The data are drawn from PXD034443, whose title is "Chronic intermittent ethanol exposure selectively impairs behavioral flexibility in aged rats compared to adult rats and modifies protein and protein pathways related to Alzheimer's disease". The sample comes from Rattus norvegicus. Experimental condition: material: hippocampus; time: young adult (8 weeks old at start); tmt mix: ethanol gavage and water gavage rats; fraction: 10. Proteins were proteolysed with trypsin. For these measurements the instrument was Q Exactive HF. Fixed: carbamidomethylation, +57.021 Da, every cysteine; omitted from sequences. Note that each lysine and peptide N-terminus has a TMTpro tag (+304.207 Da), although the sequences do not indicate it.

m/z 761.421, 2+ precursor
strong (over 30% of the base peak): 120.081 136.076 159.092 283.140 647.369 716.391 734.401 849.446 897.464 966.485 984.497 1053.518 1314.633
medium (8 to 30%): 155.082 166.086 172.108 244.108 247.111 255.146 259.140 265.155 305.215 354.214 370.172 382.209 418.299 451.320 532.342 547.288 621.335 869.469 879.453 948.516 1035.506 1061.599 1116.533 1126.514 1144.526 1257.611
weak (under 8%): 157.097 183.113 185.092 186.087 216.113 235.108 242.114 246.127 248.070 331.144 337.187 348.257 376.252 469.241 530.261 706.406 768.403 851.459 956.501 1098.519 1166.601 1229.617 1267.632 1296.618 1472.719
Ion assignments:
  247.111 y_2 +PM
  376.252 b_1 +A
  621.335 b_3 +MN
  849.446 b_5 +LD
  948.516 b_6 +V
  1061.599 b_7 +L
  348.257 a_1
  305.215 whole tag
Proposed sequence: AMNLDVLLTPM
Probability: 0.70
Alternatives: none found
Neutral mass: 1520.827 Da